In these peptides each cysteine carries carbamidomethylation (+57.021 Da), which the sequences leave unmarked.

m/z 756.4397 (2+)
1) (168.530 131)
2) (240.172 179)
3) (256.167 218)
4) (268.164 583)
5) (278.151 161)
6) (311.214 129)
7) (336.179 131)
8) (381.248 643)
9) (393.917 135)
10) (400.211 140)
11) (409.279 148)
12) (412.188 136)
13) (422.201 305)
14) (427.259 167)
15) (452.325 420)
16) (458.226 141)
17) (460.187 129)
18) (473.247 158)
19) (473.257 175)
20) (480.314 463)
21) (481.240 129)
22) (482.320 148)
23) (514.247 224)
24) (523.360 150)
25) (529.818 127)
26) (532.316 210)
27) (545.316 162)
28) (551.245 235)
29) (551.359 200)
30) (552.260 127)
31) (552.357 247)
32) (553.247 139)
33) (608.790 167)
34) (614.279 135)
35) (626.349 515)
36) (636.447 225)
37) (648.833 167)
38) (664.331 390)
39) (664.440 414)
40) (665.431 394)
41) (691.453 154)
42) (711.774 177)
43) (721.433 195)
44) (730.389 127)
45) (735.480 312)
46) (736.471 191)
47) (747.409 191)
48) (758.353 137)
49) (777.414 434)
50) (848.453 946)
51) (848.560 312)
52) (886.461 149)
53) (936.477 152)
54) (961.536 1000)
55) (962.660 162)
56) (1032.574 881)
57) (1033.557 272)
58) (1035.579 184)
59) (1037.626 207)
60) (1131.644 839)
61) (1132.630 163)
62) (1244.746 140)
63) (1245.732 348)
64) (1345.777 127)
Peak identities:
278.151 → y2 +MK
422.201 → y4 +SG
551.245 → y5 +E
664.331 → y6 +I
777.414 → y7 +L
848.453 → y8 +A
961.536 → y9 +L
1032.574 → y10 +A
1131.644 → y11 +V
1244.746 → y12 +L
268.164 → b3 +APV
381.248 → b4 +L
480.314 → b5 +V
551.359 → b6 +A
664.440 → b7 +L
735.480 → b8 +A
848.560 → b9 +L
240.172 → a3
452.325 → a5
523.360 → a6
636.447 → a7
409.279 → internal PVLV
Interpretation: APVLVALALIESGMK
Reliability: confident, 99%
Modified residues: none | Monoisotopic mass: 1510.8793 Da | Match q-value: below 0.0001 | Protein match: Protein tyrosine phosphatase type IVA 3 (PTP4A3, O75365) | Residues: 111-125

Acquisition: Sample species: Homo sapiens. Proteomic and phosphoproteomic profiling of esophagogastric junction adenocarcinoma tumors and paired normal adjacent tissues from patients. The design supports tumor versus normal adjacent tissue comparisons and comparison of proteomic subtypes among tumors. Recorded for this sample: material: esophagogastric junction tissue. Enzymatic digestion was performed using trypsin. The data come from autoflex.